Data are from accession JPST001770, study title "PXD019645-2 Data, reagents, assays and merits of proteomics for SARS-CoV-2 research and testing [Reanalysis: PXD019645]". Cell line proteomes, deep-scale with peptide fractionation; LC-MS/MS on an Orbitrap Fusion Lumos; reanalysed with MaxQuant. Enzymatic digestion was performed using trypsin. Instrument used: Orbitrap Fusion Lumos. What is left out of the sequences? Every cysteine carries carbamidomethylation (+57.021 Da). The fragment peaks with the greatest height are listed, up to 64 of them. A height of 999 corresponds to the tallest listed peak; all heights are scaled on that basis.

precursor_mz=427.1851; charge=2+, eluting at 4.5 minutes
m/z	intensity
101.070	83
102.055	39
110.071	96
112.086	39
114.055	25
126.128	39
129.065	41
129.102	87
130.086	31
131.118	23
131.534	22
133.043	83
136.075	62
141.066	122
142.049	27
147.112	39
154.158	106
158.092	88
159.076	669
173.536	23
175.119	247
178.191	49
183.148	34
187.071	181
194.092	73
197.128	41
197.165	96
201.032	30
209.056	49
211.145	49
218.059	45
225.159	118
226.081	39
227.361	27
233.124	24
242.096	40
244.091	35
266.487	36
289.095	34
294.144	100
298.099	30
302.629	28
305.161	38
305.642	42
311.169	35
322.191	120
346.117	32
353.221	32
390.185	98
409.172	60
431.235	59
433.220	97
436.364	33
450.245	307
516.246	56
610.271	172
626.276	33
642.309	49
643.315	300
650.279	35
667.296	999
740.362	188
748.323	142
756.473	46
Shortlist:
1) DAGCQFR [confident]
PTMs: only the fixed ones; Calculated monoisotopic mass: 852.3548 Da; Precursor mass error: +0.9 ppm; Matched intensity: 56%; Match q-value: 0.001; Neutral mass: 852.356 Da; Residues whose order the peaks leave open: D1-A2
Peak annotations:
immonium Q	101.070
immonium R-NH3	112.086
internal AG	129.065
immonium C(cam)	133.043
y1-NH3	158.092
a2	159.076
y1	175.119
b2	187.071
internal GC	218.059
b3-H2O	226.081
b3	244.091
internal CQ	289.095
y2-NH3	305.161
y4^2+	305.642
y2	322.191
internal GCQ	346.117
y3-NH3	433.220
y3	450.245
y4	610.271
y5-NH3	650.279
y5	667.296